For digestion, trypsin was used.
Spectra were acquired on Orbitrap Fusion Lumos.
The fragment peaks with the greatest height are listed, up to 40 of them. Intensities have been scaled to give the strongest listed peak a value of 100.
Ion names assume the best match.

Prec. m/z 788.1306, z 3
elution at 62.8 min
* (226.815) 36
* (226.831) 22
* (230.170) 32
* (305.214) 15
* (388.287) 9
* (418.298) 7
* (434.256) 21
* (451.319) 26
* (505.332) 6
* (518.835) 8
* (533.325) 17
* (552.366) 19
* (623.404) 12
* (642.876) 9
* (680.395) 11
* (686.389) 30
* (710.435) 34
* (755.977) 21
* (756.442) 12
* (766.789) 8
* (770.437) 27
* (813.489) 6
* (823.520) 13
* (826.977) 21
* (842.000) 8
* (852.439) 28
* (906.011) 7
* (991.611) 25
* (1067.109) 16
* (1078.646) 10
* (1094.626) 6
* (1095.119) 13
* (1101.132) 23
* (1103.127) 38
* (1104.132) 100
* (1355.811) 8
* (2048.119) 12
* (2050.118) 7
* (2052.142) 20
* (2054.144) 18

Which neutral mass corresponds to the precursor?
That works out to 2361.370 Da: (m/z − 1.00728) × 3.

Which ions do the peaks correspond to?
y1 at 451.319 | y2 at 552.366 | y3 at 623.404 | y4 at 710.435 | y5 at 823.520 | y7 at 991.611 | y8 at 1078.646 | y9(2+) at 755.977 | y10(2+) at 813.489 | y11(2+) at 842.000 | b1 at 434.256 | b2 at 533.325 | b3 at 680.395 | b5 at 852.439 | b6(2+) at 642.876 | b7(2+) at 686.389 | b9(2+) at 770.437 | b10(2+) at 826.977 | b12(2+) at 906.011 | a2 at 505.332 | tag ion at 305.214

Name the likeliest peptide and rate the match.
(+304.21)-EVFGDK(+304.21)SPAISATK(+304.21) [0.99]

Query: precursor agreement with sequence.
That is an error of -1.1 ppm, since the calculated m/z is 788.1315.

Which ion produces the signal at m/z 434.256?
The signal at m/z 434.256 is annotated b1: the first residue (E), charge 1+.

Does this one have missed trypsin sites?
1; cleavage was missed after K6.